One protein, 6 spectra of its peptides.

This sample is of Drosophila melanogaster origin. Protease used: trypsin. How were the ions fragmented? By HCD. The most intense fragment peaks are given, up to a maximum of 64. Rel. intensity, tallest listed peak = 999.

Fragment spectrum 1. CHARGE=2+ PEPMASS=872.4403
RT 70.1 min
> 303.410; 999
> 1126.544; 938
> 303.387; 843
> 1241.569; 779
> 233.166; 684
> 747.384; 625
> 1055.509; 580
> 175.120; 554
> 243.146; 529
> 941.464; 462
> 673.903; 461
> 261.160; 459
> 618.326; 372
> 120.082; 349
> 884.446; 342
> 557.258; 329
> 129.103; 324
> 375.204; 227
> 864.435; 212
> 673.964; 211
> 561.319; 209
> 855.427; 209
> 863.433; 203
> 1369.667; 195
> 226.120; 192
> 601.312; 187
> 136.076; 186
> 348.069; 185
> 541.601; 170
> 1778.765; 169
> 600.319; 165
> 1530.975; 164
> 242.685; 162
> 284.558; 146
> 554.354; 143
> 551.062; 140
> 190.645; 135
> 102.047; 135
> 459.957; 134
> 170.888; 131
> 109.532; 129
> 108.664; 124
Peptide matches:
- FINKDANGHGELC[Carbamidomethyl]IR, high, 99%
Peak labels:
120.08,imm. F
175.12,y1
233.17,a2
243.15,internal NK
261.16,b2
375.20,b3
561.32,y4
600.32,b5-H2O
618.33,b5
747.38,y6
863.43,precursor-H2O²⁺
884.45,y7
941.46,y8
1055.51,y9
1126.54,y10
1241.57,y11
1369.67,y12

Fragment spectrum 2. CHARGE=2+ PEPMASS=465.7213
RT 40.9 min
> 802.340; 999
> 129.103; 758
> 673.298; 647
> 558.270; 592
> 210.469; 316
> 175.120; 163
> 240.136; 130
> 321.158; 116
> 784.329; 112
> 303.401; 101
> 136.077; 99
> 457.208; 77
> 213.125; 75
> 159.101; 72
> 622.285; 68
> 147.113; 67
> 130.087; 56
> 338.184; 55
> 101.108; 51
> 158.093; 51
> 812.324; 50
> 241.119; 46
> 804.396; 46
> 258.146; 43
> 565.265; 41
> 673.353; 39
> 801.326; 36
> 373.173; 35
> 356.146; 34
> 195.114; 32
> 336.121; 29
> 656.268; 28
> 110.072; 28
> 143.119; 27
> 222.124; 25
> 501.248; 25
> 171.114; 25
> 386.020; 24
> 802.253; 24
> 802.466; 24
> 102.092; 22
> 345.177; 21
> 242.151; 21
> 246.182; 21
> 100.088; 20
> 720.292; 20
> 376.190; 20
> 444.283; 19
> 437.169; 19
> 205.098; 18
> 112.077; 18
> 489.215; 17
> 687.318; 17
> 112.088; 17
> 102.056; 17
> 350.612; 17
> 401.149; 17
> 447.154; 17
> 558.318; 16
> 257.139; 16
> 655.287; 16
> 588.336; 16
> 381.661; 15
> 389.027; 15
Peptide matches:
- KEDGYYR, high, 99%
Peak labels:
101.11,a1
102.06,imm. E
112.09,imm. R-NH3
136.08,imm. Y
158.09,y1-NH3
175.12,y1
240.14,b2-H2O
241.12,b2-NH3
258.15,b2
321.16,y2-NH3
336.12,internal DGY
338.18,y2
345.18,a3
356.15,b3-NH3
373.17,b3
457.21,precursor-NH3²⁺
501.25,y3
558.27,y4
655.29,y5-H2O
656.27,y5-NH3
673.30,y5
784.33,y6-H2O
802.34,y6

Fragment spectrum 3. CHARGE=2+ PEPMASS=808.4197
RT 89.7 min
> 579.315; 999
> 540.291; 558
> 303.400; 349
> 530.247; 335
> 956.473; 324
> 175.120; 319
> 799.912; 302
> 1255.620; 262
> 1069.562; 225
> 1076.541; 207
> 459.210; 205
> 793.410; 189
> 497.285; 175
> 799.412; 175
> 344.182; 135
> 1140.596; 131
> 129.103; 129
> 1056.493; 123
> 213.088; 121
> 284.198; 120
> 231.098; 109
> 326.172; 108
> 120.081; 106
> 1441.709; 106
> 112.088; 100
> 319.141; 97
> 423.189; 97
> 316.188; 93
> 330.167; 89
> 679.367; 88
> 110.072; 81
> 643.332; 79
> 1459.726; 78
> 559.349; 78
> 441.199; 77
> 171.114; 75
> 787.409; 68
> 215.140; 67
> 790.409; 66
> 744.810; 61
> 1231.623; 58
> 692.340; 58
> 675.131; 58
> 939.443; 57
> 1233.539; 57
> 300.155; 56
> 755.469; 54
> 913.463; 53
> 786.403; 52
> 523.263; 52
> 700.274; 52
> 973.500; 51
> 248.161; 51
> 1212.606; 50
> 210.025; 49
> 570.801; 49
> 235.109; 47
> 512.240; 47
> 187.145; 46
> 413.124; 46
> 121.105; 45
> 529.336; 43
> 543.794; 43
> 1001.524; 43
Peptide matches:
- [Acetyl]-STIDALYNRPGPNR, high, 99%
Peak labels:
112.09,imm. R-NH3
175.12,y1
187.15,internal TI-CO
213.09,b2-H2O
215.14,internal TI
231.10,b2
300.16,internal IDA
316.19,a3
326.17,b3-H2O
330.17,internal TID
344.18,b3
441.20,b4-H2O
459.21,b4
512.24,b5-H2O
523.26,y5-NH3
530.25,b5
540.29,y5
543.79,y9²⁺
570.80,y10-NH3²⁺
579.32,y10²⁺
643.33,b6
679.37,y6-NH3
793.41,y7-NH3
799.41,precursor-H2O²⁺
799.91,precursor-H2O²⁺ 13C
956.47,y8-NH3
973.50,y8
1069.56,y9-NH3
1076.54,b9
1140.60,y10-NH3
1212.61,b11-H2O
1255.62,y11-NH3
1441.71,b13

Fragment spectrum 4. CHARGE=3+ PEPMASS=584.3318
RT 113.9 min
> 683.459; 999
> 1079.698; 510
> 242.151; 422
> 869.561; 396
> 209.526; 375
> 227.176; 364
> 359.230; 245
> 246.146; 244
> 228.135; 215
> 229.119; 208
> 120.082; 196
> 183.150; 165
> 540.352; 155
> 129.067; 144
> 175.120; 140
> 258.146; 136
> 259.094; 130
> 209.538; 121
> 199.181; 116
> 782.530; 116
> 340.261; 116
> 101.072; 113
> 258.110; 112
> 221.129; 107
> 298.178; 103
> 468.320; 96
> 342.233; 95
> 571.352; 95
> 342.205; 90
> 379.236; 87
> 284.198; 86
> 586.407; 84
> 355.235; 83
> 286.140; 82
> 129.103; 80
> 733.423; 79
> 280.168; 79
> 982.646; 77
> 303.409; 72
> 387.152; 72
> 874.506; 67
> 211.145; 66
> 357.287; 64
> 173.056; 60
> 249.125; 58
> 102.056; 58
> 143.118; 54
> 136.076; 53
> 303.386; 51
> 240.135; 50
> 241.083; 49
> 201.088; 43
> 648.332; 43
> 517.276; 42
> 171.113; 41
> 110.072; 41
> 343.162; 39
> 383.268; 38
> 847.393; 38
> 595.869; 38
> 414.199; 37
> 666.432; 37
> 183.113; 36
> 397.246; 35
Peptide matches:
- DGIGAEEPISVPGLLKR, high, 99%
Peak labels:
102.06,imm. E
173.06,b2
175.12,y1
228.14,internal GIG
242.15,internal IGA
258.11,internal GAE
258.15,a3
280.17,internal PIS-H2O
284.20,internal GLL
286.14,b3
298.18,internal PIS
342.23,y6²⁺
343.16,b4
387.15,internal GAEE
397.25,internal PISV
414.20,b5
540.35,y10²⁺
586.41,y5
595.87,y11-H2O²⁺
666.43,y6-NH3
683.46,y6
733.42,y14²⁺
782.53,y7
869.56,y8
982.65,y9
1079.70,y10

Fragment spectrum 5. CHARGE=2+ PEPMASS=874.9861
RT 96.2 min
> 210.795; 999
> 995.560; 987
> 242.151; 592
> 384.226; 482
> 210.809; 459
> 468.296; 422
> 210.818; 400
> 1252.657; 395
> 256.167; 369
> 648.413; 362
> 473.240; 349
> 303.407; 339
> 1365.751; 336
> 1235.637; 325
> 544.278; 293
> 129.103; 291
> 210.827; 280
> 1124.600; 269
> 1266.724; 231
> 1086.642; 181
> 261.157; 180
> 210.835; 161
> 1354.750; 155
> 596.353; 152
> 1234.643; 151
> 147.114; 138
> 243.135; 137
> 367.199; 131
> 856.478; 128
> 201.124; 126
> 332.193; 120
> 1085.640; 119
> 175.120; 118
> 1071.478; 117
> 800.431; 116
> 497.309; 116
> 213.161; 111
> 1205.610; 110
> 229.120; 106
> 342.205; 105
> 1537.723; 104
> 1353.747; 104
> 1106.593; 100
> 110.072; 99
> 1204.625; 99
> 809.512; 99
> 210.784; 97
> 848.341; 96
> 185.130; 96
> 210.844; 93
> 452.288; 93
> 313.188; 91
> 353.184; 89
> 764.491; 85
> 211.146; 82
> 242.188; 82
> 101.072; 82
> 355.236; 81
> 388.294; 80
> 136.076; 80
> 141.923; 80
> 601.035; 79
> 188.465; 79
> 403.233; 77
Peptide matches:
- AAIQIQEPYSPYLKK, high, 99%
Peak labels:
101.07,imm. Q
129.10,y1-H2O
136.08,imm. Y
147.11,y1
256.17,b3
313.19,internal AIQ
355.24,internal IQI
367.20,b4-NH3
384.23,b4
388.29,y3
497.31,b5
648.41,y5
995.56,y8
1106.59,y9-H2O
1124.60,y9
1234.64,y10-H2O
1235.64,y10-NH3
1252.66,y10
1365.75,y11

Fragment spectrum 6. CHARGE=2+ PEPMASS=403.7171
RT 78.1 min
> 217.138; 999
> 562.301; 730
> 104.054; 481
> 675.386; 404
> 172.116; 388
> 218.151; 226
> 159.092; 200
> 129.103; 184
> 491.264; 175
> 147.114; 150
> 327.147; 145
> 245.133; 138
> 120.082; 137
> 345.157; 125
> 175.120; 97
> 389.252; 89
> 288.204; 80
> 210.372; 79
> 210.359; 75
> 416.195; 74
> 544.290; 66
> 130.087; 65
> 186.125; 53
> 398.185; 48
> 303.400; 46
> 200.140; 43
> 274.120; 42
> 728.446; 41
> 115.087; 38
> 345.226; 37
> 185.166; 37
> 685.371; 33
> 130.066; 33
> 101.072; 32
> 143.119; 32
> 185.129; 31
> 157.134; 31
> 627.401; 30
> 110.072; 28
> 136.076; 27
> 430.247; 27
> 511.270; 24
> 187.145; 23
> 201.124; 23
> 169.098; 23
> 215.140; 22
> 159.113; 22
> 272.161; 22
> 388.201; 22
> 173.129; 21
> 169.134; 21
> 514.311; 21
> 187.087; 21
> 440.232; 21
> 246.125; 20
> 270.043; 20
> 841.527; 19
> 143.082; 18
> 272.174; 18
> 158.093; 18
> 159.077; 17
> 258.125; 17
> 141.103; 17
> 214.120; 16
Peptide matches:
- MLASWAK, high, 99%
Peak labels:
104.05,imm. M
129.10,y1-H2O
130.09,y1-NH3
147.11,y1
157.13,internal LA-CO
159.08,internal AS
159.09,imm. W
185.13,internal LA
200.14,y2-H2O
201.12,y2-NH3
217.14,a2
218.15,y2
245.13,b2
246.13,internal SW-CO
258.13,internal WA
272.16,internal LAS
274.12,internal SW
327.15,internal ASW-H2O
345.16,internal ASW
416.20,internal ASWA
491.26,y4
544.29,y5-H2O
562.30,y5
675.39,y6
Likely co-fragmented peptide: NVGVITLNRPK/3 at m/z 404.25, with b2 214.12, y4 514.31, y5 627.40, y6 728.45, y7 841.53

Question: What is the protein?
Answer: Very long-chain-fatty-acid--CoA ligase bubblegum (bgm, Q9V3S9).

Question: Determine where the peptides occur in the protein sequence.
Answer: STIDALYNRPGPNR (2-15), DGIGAEEPISVPGLLKR (38-54), AAIQIQEPYSPYLKK (175-189), KEDGYYR (189-195), MLASWAK (344-350), FINKDANGHGELCIR (452-466).

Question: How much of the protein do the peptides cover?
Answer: Out of 666 residues, 74; that is 11%.